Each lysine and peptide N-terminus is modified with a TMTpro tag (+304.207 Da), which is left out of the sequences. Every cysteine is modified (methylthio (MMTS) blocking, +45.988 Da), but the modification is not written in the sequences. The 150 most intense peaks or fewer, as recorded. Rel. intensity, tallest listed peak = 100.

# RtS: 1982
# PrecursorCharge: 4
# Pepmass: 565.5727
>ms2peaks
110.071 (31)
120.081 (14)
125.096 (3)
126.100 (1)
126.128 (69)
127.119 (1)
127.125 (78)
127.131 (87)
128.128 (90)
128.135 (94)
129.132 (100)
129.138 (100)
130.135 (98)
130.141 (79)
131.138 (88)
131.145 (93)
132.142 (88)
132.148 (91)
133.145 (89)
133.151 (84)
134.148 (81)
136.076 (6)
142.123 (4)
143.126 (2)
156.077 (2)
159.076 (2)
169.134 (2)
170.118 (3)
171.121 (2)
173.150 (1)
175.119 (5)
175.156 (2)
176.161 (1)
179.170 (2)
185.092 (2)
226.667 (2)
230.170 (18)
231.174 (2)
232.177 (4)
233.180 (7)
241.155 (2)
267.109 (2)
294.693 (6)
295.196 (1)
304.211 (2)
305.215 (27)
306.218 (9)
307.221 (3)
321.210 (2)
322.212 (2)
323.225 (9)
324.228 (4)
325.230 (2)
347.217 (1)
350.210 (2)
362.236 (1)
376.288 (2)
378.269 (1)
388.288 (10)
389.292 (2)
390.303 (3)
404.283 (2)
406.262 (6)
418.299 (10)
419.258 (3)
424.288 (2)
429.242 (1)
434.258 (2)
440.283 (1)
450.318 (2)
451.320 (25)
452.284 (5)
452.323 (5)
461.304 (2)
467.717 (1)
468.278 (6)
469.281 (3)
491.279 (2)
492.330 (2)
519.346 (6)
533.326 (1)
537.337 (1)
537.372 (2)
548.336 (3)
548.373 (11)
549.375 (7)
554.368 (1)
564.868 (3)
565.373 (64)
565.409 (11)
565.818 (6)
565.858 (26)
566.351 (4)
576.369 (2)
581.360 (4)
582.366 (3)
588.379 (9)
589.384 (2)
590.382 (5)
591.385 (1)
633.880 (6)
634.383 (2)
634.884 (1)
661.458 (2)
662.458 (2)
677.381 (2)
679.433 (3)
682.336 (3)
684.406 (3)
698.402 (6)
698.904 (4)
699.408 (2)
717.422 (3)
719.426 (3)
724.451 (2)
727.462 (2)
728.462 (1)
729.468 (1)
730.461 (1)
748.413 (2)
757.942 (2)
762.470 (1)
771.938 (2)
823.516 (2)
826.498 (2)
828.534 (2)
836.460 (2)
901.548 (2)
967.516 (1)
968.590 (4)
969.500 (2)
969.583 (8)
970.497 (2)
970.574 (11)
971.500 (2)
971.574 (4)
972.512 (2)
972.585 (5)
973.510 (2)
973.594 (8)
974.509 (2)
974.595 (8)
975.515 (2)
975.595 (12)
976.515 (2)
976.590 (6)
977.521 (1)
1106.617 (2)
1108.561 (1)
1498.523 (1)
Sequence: TLAEKDEFEHK
Probability correct: 0.99
Molecular formula: C83[13C]21H166N18[15N]6O30 | Calculated mass: 2258.2728 Da | Mass error: -4.9 ppm | Share of listed intensity explained: 79% | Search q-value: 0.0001 | From protein: Heat shock 70 kDa protein 1A (HSPA1A, P0DMV8) | Species: Homo sapiens
Fragment ions:
110.07 → imm(H)
120.08 → imm(F)
126.13 → reporter ion
127.12 → reporter ion
127.13 → reporter ion
127.13 → reporter ion
128.13 → reporter ion
128.14 → reporter ion
129.13 → reporter ion
129.14 → reporter ion
130.14 → reporter ion
130.14 → reporter ion
131.14 → reporter ion
131.15 → reporter ion
132.14 → reporter ion
132.15 → reporter ion
133.15 → reporter ion
133.15 → reporter ion
134.15 → reporter ion
294.69 → y2^2+
295.20 → y2^2+ isotope
305.22 → tag ion
306.22 → tag ion isotope
307.22 → tag ion 2nd isotope
350.21 → y3-H2O^2+
378.27 → a1
406.26 → b1
451.32 → y1
452.32 → y1 isotope
519.35 → b2
576.37 → b5^2+
588.38 → y2
589.38 → y2 isotope
590.38 → b3
591.39 → b3 isotope
633.88 → b6^2+
634.38 → b6^2+ isotope
634.88 → b6^2+ 2nd isotope
677.38 → EKD internal
698.40 → b7^2+
698.90 → b7^2+ isotope
699.41 → y3-H2O
717.42 → y3
719.43 → b4
748.41 → AEKD internal
771.94 → b8^2+
836.46 → b9^2+
975.52 → y5-H2O
976.52 → y5-H2O isotope
977.52 → y5-H2O 2nd isotope
1108.56 → y6

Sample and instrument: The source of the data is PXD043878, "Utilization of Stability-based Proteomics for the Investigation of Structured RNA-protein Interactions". The sample was obtained from Homo sapiens. Conditions of this sample: strain: LNCaP; material: nuclear lysate. For digestion, trypsin was used. The mass spectrometer used was Orbitrap Exploris 480, with HCD as the fragmentation method.